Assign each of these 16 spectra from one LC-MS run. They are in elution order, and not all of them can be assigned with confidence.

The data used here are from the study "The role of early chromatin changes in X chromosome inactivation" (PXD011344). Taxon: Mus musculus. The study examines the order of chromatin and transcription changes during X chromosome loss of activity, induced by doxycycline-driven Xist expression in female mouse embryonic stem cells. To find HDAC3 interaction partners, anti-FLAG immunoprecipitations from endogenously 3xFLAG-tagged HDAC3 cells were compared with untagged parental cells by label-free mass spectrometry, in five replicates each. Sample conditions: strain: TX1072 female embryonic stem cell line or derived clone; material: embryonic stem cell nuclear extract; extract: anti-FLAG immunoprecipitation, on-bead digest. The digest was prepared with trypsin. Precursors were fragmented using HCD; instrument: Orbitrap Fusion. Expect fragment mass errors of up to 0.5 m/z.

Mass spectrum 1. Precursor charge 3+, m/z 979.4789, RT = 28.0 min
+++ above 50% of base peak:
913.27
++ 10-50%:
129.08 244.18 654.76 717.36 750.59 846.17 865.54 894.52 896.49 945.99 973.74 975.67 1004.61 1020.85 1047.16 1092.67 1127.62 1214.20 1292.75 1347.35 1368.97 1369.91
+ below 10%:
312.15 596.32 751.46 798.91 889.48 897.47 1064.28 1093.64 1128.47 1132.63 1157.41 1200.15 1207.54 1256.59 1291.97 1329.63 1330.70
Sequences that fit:
- TPGPPSSQGSPVDTQ[+0.9840]PAAQKDSSQTLEPK [0.30]
- TPGPPSSQGSPVDTQPAAQ[+0.9840]KDSSQTLEPK [0.20]
- TPGPPSSQGSPVDTQPAAQKDSSQTLEPK at M+1 [0.20]
- TPGPPSSQ[+0.9840]GSPVDTQPAAQKDSSQTLEPK [0.10]
- none of these [0.20]
Source protein: Synaptojanin-1 (Synj1, Q8CHC4)
Peaks accounted for, taking the likeliest candidate: 973.74 = precursor-H2O³⁺ | 244.18 = y2 | 750.59 = y14²⁺ | 945.99 = y28³⁺ | 896.49 = b10 | 1092.67 = b12 | 1004.61 = y9 | 1347.35 = b27²⁺ | 1020.85 = y19²⁺ | 1369.91 = y27²⁺ | 865.54 = y16²⁺ | 654.76 = b14²⁺ | 1292.75 = y25²⁺ | 889.48 = y8 | 1093.64 = b12 M+1 | 1132.63 = y10 | 596.32 = a7 | 897.47 = b10 M+1 | 1157.41 = y22²⁺ | 1207.54 = b13

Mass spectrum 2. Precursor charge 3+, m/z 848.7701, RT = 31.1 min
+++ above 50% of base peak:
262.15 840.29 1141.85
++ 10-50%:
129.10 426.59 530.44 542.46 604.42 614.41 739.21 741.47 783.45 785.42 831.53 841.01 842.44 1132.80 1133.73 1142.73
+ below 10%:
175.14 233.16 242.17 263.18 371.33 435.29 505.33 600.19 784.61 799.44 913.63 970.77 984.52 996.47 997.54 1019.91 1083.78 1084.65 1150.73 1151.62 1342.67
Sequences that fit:
- LFNTSRIPGEETDTIQHVKDSR at M+1 [0.90]
Theoretical neutral mass: 2542.2776 Da | Share of listed intensity explained: 44% | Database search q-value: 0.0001 | Source protein: Carnitine O-palmitoyltransferase 1, liver isoform (Cpt1a, P97742)
Peaks accounted for: 1141.85 = b20²⁺ | 262.15 = y2 | 842.44 = precursor-H2O³⁺ | 741.47 = y6 | 604.42 = y5 | 542.46 = y9²⁺ | 1132.80 = b20-H2O²⁺ | 371.33 = y6²⁺ | 175.14 = y1 | 970.77 = b17²⁺ | 1083.78 = y9 | 1019.91 = b18²⁺ | 600.19 = y10²⁺ | 505.33 = y4 | 1084.65 = y9 M+1 | 435.29 = y7²⁺ | 233.16 = a2

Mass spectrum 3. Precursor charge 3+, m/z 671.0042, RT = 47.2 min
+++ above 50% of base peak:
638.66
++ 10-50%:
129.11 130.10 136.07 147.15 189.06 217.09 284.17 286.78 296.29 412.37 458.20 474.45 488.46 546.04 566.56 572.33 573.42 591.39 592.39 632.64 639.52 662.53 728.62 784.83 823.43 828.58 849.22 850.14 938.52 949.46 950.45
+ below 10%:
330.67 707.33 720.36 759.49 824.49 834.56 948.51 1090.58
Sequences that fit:
- SEKLKELFDYS[+79.9663]PPLHK [0.99]
Theoretical neutral mass: 2009.9863 Da | Share of listed intensity explained: 64% | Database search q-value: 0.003 | Source protein: Bcl-2-associated transcription factor 1 (Bclaf1, Q8K019)
Peaks accounted for: 638.66 = precursor-H3PO4³⁺ | 129.11 = y1-H2O | 591.39 = y5 | 136.07 = Y immonium | 546.04 = b9²⁺ | 412.37 = y7-H3PO4²⁺ | 823.43 = y7-H3PO4 | 189.06 = a2 | 147.15 = y1 | 217.09 = b2 | 284.17 = y2 | 828.58 = b7 | 458.20 = b4 | 728.62 = y12-H3PO4²⁺ | 938.52 = y8-H3PO4 | 296.29 = y5²⁺ | 849.22 = y14-H3PO4²⁺ | 488.46 = b8²⁺ | 824.49 = y7-H3PO4 M+1 | 330.67 = y6-H3PO4²⁺ | 759.49 = b12²⁺ | 1090.58 = b9

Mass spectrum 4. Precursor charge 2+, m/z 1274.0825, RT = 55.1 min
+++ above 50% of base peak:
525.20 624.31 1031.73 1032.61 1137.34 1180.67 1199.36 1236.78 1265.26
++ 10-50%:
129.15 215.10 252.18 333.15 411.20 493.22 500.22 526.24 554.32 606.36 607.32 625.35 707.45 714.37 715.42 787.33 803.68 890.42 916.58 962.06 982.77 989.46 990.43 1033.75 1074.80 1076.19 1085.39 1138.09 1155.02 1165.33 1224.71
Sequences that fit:
- SWHNVYCVINNQEMGFYKDAK at M+1 [0.90]
Theoretical neutral mass: 2545.1518 Da | Share of listed intensity explained: 28% | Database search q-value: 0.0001 | Source protein: Spectrin beta chain, non-erythrocytic 1 (Sptbn1, Q62261)
Peaks accounted for: 624.31 = y5 or b5 | 525.20 = b4 | 1137.34 = y19²⁺ | 411.20 = b3 | 606.36 = b5-H2O or y5-H2O | 989.46 = b8 | 129.15 = y1-H2O | 787.33 = b6 | 890.42 = b7 | 962.06 = y16²⁺ or b16²⁺ | 526.24 = b4 M+1 | 333.15 = y3

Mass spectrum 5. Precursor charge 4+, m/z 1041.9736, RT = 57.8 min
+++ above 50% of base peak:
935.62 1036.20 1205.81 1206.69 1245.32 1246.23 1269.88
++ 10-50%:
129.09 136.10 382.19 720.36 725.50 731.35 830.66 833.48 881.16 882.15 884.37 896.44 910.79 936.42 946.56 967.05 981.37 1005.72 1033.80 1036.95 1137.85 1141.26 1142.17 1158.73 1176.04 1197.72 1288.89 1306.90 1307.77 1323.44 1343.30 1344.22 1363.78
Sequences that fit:
- LSTGPALDSEYSEEFQEDDTQSEKEQDAVETDAMIKK at M+1 [0.60]
- none of these [0.40]
Peaks accounted for: 1269.88 = y22²⁺ | 1206.69 = b22-H2O²⁺ | 935.62 = y8 | 1205.81 = y21²⁺ | 1141.26 = y20²⁺ | 1344.22 = b24²⁺ | 1343.30 = y23²⁺ | 129.09 = y1-H2O | 136.10 = Y immonium

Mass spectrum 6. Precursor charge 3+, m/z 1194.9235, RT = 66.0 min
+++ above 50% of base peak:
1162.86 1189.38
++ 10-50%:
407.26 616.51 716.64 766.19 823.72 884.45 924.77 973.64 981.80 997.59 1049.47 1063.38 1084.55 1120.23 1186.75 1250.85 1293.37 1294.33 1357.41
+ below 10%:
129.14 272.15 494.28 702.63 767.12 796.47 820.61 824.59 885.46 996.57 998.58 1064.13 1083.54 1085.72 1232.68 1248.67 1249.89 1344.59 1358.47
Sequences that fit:
- RGQLGEKDLPHSLVDSDNYLNFSSLSSGASPYK at M+1 [0.50]
- RGQLGEKDLPHSLVDSDN[+0.9840]YLNFSSLSSGASPYK [0.20]
- RGQ[+0.9840]LGEKDLPHSLVDSDNYLNFSSLSSGASPYK [0.05]
- none of these [0.25]
Peaks accounted for, taking the likeliest candidate: 823.72 = b15²⁺ | 766.19 = b14²⁺ | 1063.38 = b19²⁺ | 924.77 = b17²⁺ | 716.64 = b13²⁺ | 997.59 = b9 | 407.26 = y3 | 616.51 = b11²⁺ | 981.80 = b18²⁺ | 884.45 = b8 | 1293.37 = y24²⁺ | 998.58 = b9 M+1 | 996.57 = y10 | 1083.54 = y11 | 1344.59 = y13 | 796.47 = y8 | 885.46 = b8 M+1

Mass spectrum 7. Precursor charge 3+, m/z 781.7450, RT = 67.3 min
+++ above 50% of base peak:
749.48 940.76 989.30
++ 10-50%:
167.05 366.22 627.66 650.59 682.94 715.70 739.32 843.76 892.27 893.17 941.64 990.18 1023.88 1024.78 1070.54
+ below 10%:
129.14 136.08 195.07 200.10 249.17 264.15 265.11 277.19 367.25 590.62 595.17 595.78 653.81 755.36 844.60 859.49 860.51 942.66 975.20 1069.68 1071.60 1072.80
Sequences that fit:
- KAPS[+79.9663]PPPLGLPLRSDSFSVAAR [0.80]
- none of these [0.20]
Peaks accounted for: 749.48 = precursor-H3PO4³⁺ | 940.76 = y18²⁺ | 892.27 = y17²⁺ | 715.70 = y20³⁺ | 627.66 = y18³⁺ | 682.94 = y20-H3PO4³⁺ or y19³⁺ | 843.76 = y16²⁺ | 1023.88 = y19²⁺ or y20-H3PO4²⁺ | 366.22 = b4-H3PO4 | 650.59 = y6 or y19-H3PO4³⁺ | 739.32 = y21³⁺ | 975.20 = y19-H3PO4²⁺ | 595.17 = y17³⁺ | 1072.80 = y20²⁺ | 755.36 = b7 | 200.10 = b2 | 595.78 = y11-H2O²⁺ | 367.25 = b4-H3PO4 M+1

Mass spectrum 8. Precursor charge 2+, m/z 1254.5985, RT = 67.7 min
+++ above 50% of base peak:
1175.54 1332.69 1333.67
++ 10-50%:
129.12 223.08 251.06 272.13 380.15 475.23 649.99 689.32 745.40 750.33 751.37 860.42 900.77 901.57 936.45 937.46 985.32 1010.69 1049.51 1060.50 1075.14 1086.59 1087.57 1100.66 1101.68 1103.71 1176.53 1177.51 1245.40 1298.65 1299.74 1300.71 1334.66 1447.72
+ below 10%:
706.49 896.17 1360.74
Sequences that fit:
- STLGEKEDTVDPWLWSNNYPR at M+1 [0.99]
Theoretical neutral mass: 2506.1765 Da | Share of listed intensity explained: 58% | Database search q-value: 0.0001 | Source protein: G-protein coupled receptor-associated sorting protein 1 (Gprasp1, Q5U4C1)
Peaks accounted for: 1332.69 = y10 | 1333.67 = y10 M+1 | 1175.54 = b11 | 1176.53 = b11 M+1 | 936.45 = y7 | 750.33 = y6 | 1245.40 = precursor-H2O²⁺ | 937.46 = y7 M+1 | 860.42 = b8 | 1010.69 = y16²⁺ | 1049.51 = y8 | 1103.71 = y18²⁺ | 1075.14 = y17²⁺ | 272.13 = y2 | 1447.72 = y11 | 745.40 = b7 | 1060.50 = b10 | 751.37 = y6 M+1

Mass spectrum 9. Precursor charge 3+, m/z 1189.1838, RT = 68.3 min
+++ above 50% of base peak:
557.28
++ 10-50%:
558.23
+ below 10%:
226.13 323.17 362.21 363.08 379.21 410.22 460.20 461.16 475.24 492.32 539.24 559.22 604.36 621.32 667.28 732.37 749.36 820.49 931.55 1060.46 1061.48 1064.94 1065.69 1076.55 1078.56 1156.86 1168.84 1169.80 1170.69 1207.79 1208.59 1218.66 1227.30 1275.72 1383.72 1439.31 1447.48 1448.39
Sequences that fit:
- QLHIEGASLELSDDDTES[+79.9663]KTSDVNDTQPPQSE [0.30]
- QLHIEGASLELSDDDTESKTS[+79.9663]DVNDTQPPQSE [0.15]
- QLHIEGASLELS[+79.9663]DDDTESKTSDVNDTQPPQSE [0.15]
- QLHIEGASLELSDDDTESKT[+79.9663]SDVNDTQPPQSE [0.10]
- none of these [0.30]
Peaks accounted for, taking the likeliest candidate: 557.28 = y5 | 558.23 = y5 M+1 | 460.20 = y4 | 539.24 = y5-H2O | 1078.56 = b10 | 749.36 = b7 | 379.21 = b3 | 1061.48 = b10-NH3 | 1060.46 = b10-H2O | 1076.55 = b20-H3PO4²⁺ | 621.32 = b5 | 461.16 = y4 M+1 | 492.32 = b4

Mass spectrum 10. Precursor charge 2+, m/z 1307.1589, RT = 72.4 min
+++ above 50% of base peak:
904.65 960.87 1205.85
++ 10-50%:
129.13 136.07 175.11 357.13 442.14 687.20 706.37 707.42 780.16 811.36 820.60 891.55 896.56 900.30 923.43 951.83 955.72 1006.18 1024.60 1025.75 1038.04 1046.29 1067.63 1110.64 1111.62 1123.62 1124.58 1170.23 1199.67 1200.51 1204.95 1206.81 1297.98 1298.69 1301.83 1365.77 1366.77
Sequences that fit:
- LYDEGDPSEKLELVTGTNVYITR at M+1 [0.90]
Theoretical neutral mass: 2611.3017 Da | Share of listed intensity explained: 34% | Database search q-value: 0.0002 | Source protein: Nucleus accumbens-associated protein 1 (Nacc1, Q7TSZ8)
Peaks accounted for: 960.87 = y17²⁺ | 1297.98 = precursor-H2O²⁺ | 1024.60 = y9 | 175.11 = y1 | 1365.77 = y12 | 1123.62 = y10 | 1025.75 = y9 M+1 | 923.43 = y8 | 1366.77 = y12 M+1 | 136.07 = Y immonium

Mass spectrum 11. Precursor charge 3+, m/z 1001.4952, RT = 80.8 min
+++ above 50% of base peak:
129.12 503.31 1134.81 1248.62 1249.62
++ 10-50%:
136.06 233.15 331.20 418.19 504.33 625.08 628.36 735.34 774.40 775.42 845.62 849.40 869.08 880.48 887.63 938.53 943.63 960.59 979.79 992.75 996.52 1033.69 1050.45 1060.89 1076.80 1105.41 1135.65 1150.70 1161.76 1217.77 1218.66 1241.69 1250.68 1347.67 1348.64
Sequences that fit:
- LFKNPC[+31.9898]AMFASGEVKVPVGDSFLDSPSK [0.20]
- LFKNPCAM[+31.9898]FASGEVKVPVGDSFLDSPSK [0.15]
- none of these [0.65]
Peaks accounted for, taking the likeliest candidate: 1134.81 = y22²⁺ | 1248.62 = y12 | 129.12 = y1-H2O | 503.31 = b4 | 1249.62 = y12 M+1 | 735.34 = b6 | 418.19 = y4 | 880.48 = y8 | 233.15 = a2 | 1241.69 = y24-H2O²⁺ | 1033.69 = y20²⁺ | 504.33 = b4 M+1 | 1347.67 = y13 | 869.08 = b16-H2O²⁺ | 331.20 = y3 | 625.08 = y12²⁺ | 628.36 = y6-H2O | 1105.41 = b21²⁺

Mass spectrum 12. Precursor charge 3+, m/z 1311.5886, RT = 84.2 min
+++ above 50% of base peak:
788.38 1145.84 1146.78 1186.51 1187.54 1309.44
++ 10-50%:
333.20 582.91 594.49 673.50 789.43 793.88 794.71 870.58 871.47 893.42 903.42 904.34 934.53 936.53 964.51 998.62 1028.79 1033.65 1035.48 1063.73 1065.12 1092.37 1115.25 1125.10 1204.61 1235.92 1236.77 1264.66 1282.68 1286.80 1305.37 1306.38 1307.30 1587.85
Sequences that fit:
- HLATGHYLAAEVDPDFEEECLEFQPSVDPDQDASR at M+2 [0.90]
Theoretical neutral mass: 3929.7326 Da | Share of listed intensity explained: 47% | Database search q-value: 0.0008 | Source protein: Inositol 1,4,5-trisphosphate-gated calcium channel ITPR1 (Itpr1, P11881)
Peaks accounted for: 1186.51 = y11 | 1187.54 = y11 M+1 | 788.38 = y7 | 1309.44 = b23²⁺ | 1235.92 = b22²⁺ | 903.42 = y8 | 1305.37 = precursor-H2O³⁺ | 964.51 = b9 | 789.43 = y7 M+1 | 904.34 = y8 M+1 | 1035.48 = b10 | 893.42 = b8 | 998.62 = b18²⁺ | 333.20 = y3 | 936.53 = a9 | 582.91 = b11²⁺

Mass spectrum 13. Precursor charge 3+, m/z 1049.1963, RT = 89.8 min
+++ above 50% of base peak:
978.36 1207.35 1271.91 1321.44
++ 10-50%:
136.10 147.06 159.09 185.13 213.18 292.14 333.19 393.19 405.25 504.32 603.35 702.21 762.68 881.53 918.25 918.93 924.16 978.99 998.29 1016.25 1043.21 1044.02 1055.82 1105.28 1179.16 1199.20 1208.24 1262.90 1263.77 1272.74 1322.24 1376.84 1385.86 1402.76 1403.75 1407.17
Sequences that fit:
- VLYQVEGFVDKN[+0.9840]NDLLYRDLSQAMWK [0.30]
- VLYQVEGFVDKNN[+0.9840]DLLYRDLSQAMWK [0.30]
- VLYQVEGFVDKNNDLLYRDLSQ[+0.9840]AMWK [0.25]
- none of these [0.15]
Source protein: Unconventional myosin-Ib (Myo1b, P46735)
Peaks accounted for, taking the likeliest candidate: 1271.91 = y21²⁺ | 1207.35 = y20²⁺ | 1321.44 = y22²⁺ | 978.36 = y8 | 1105.28 = y18²⁺ | 213.18 = b2 | 924.16 = y23³⁺ | 185.13 = a2 | 1016.25 = y25³⁺ | 136.10 = Y immonium | 333.19 = y2 | 1055.82 = y17²⁺ | 159.09 = W immonium | 504.32 = b4 | 1376.84 = y23-H2O²⁺ or b12-NH3 | 1179.16 = y19²⁺ | 762.68 = y12²⁺ | 881.53 = y22³⁺ | 1385.86 = y23²⁺ | 1043.21 = precursor-H2O³⁺ | 1407.17 = b24²⁺ | 603.35 = b5 | 147.06 = y1

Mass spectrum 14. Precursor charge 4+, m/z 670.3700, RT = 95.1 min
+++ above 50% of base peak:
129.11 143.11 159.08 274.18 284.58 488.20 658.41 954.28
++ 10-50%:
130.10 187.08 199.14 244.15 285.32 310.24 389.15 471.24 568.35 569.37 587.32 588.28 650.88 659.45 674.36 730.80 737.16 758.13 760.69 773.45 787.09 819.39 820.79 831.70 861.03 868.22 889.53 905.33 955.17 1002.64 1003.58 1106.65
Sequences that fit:
- SVNELKFAISELFAKNDLAVVDVR at M+1 [0.90]
- SVNELKFAISELFAKN[+0.9840]DLAVVDVR [0.05]
Theoretical neutral mass: 2676.4487 Da | Share of listed intensity explained: 41% | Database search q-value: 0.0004 | Source protein: Nucleolin (Ncl, P09405)
Peaks accounted for, taking the likeliest candidate: 954.28 = b17²⁺ | 274.18 = y2 | 159.08 = a2 | 488.20 = y4 | 658.41 = y6 | 587.32 = y5 | 889.53 = b8 | 389.15 = y3 | 674.36 = y12²⁺ or b18³⁺ | 187.08 = b2 | 659.45 = y6 M+1 | 1002.64 = b9 | 471.24 = y4-NH3

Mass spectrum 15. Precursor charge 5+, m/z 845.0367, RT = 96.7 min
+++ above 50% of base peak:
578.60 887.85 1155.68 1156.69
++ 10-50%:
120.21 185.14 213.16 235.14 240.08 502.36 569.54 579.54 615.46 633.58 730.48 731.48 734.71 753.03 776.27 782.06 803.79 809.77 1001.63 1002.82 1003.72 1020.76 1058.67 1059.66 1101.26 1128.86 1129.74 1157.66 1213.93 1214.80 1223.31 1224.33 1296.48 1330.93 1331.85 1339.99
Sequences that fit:
- VLLALFCHEPCRPLHQLATDS[-18.0106]TFSM[+15.9949]EQPGGTLDLTLIR [0.10]
- VLLALFCHEPCRPLHQLATDST[-18.0106]FSM[+15.9949]EQPGGTLDLTLIR [0.05]
- VLLALFCHEPCRPLHQLATDSTFS[-18.0106]M[+15.9949]EQPGGTLDLTLIR [0.05]
- VLLALFCHEPCRPLHQLATD[-18.0106]STFSM[+15.9949]EQPGGTLDLTLIR [0.05]
- none of these [0.75]
Peaks accounted for, taking the likeliest candidate: 1155.68 = y11 | 578.60 = y11²⁺ | 1156.69 = y11 M+1 | 185.14 = a2 | 730.48 = y6 | 213.16 = b2 | 1058.67 = y10 | 615.46 = y5 | 1059.66 = y10 M+1 | 1001.63 = y9 | 502.36 = y4 | 1002.82 = y9 M+1 | 731.48 = y6 M+1 | 120.21 = F immonium

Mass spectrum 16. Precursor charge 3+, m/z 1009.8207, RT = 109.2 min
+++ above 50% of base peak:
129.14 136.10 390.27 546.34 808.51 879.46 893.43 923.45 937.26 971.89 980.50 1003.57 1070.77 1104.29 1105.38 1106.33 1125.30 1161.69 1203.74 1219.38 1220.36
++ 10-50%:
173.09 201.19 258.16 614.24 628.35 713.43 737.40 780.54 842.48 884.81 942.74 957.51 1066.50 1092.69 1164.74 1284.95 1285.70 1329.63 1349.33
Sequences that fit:
- LSQEMDLHIEEMLKDFSEN[+0.9840]DFLTIK at M+1 [0.30]
- LSQEMDLHIEEMLKDFSENDFLTIK at M+2 [0.05]
- none of these [0.65]
Peaks accounted for, taking the likeliest candidate: 1105.38 = y18²⁺ | 129.14 = y1-H2O | 980.50 = y8 or y16²⁺ | 1003.57 = precursor-H2O³⁺ | 1203.74 = b20²⁺ | 923.45 = b23³⁺ | 1284.95 = y21²⁺ | 201.19 = b2 | 737.40 = y18³⁺ | 173.09 = a2 | 1329.63 = y11